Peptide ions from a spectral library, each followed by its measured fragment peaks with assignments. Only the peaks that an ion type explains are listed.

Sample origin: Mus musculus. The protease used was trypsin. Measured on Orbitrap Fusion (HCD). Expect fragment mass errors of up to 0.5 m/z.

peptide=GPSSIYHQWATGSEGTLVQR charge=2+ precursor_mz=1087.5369
136.1 7% = immonium Y
157.1 5% = y1-H2O
175.1 22% = y1
242.1 6% = b3
301.1 6% = a4
303.2 11% = y2
329.2 9% = b4
402.2 9% = y3
414.3 10% = a5
424.3 7% = b5-H2O
577.3 18% = a6
587.3 8% = b6-H2O
605.3 4% = b6
673.5 17% = y6
714.4 12% = a7
724.4 12% = b7-H2O
742.3 34% = b7
743.4 10% = b7 M+1
785.6 29% = y14^2+
867.1 27% = y15^2+
870.4 35% = b8
923.6 11% = y16^2+
946.5 30% = y9
947.5 11% = y9 M+1
967.1 21% = y17^2+
1047.6 33% = y10
1056.6 21% = b9
1078.7 100% = prec-H2O^2+
1118.6 50% = y11
1119.6 15% = y11 M+1
1127.6 17% = b10
1267.6 9% = b12-H2O
1304.6 59% = y12
1305.6 22% = y12 M+1
1354.6 16% = b13-H2O
1415.7 6% = y13-NH3
1416.7 3% = y13-NH3 M+1
1432.7 20% = y13
1433.7 12% = y13 M+1
1569.8 7% = y14
1570.8 5% = y14 M+1
1732.8 2% = y15
1733.9 2% = y15 M+1
Confidence in the match: confident

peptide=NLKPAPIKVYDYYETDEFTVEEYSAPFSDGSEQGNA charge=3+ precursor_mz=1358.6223
136.1 6% = immonium Y
186.1 3% = y2-H2O
187.1 5% = y2-NH3
200.2 23% = a2
204.1 6% = y2
228.2 11% = b2
339.2 9% = b3-NH3
356.3 5% = b3
371.2 9% = y4-H2O
389.2 13% = y4
507.3 6% = b5-NH3
524.3 17% = b5
525.4 5% = b5 M+1
588.3 5% = y6-NH3
605.3 5% = y6
645.3 7% = y7-NH3
662.3 10% = y7
702.3 8% = b12^2+
734.4 9% = b7
848.4 17% = b14^2+
864.4 12% = y9
898.7 8% = b15^2+
956.3 16% = b16^2+
961.6 9% = b9
962.6 7% = b9 M+1
1020.5 16% = b17^2+
1090.5 15% = y11-H2O
1091.4 22% = y11-NH3
1092.5 14% = y11-NH3 M+1
1108.5 100% = y11
1109.5 70% = y11 M+1
1179.5 21% = y12
1258.9 17% = b21^2+
1266.5 9% = y13
1267.6 8% = y13 M+1
1323.5 20% = b22^2+
1404.9 7% = b23^2+
Confidence in the match: confident

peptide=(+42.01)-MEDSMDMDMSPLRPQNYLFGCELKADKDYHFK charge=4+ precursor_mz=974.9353
129.2 8% = y1-H2O
136.1 5% = immonium Y
146.1 11% = a1
174.1 16% = b1
294.2 8% = y2
303.2 8% = b2
418.2 11% = b3
431.3 5% = y3
487.2 16% = b4-H2O
488.3 4% = b4-H2O M+1
505.2 14% = b4
506.2 5% = b4 M+1
594.4 13% = y4
618.3 6% = b5-H2O
636.2 3% = b5
709.3 4% = y5
751.2 5% = b6
777.4 5% = y13^2+
791.4 5% = b13^2+
851.2 7% = y14^2+
895.2 49% = y22^3+
923.9 23% = y23^3+
967.7 28% = y24^3+
1006.1 40% = y25^3+
1049.9 44% = y26^3+
1088.3 100% = y27^3+
1131.9 47% = y28^3+
1158.8 13% = y19^2+
1160.9 44% = y29^3+
1199.2 37% = y30^3+
1237.1 11% = y20^2+
1242.2 23% = y31^3+
Confidence in the match: confident

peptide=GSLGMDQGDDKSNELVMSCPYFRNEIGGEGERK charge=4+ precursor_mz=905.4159
129.1 7% = y1-H2O
136.1 7% = immonium Y
240.1 8% = b3-H2O
258.1 3% = b3
303.2 2% = y2
315.2 7% = b4
428.2 5% = b5-H2O
446.1 3% = b5
489.4 3% = y4
689.4 5% = b7
717.9 15% = b14^2+
732.4 6% = y7
774.5 14% = b15^2+
826.7 42% = y14^2+
878.2 31% = y15^2+
882.3 12% = y23^3+ or b24^3+
921.7 55% = y16^2+
987.2 100% = y17^2+
1036.7 55% = y18^2+
1058.8 31% = y28^3+
1093.2 17% = y19^2+
1102.5 20% = y29^3+
1115.5 12% = y30-H2O^3+ or y30-NH3^3+
1121.6 49% = y30^3+
1305.5 2% = b13
1323.0 2% = b24^2+
1379.7 3% = y24^2+
Confidence in the match: confident

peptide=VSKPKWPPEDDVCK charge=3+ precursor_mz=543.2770
129.2 76% = y1-H2O
159.1 19% = immonium W
175.2 22% = y3^2+
412.3 22% = b4 or b7^2+
451.7 31% = y8^2+
481.4 15% = y12^3+
510.6 18% = y13^3+
537.7 100% = prec-H2O^3+
657.6 27% = y11^2+
765.2 22% = y13^2+
805.4 32% = y7
806.4 13% = y7 M+1
902.4 39% = y8
903.5 18% = y8 M+1
920.5 9% = b8
1088.5 6% = y9
1089.5 4% = y9 M+1
1279.7 2% = b11
Confidence in the match: confident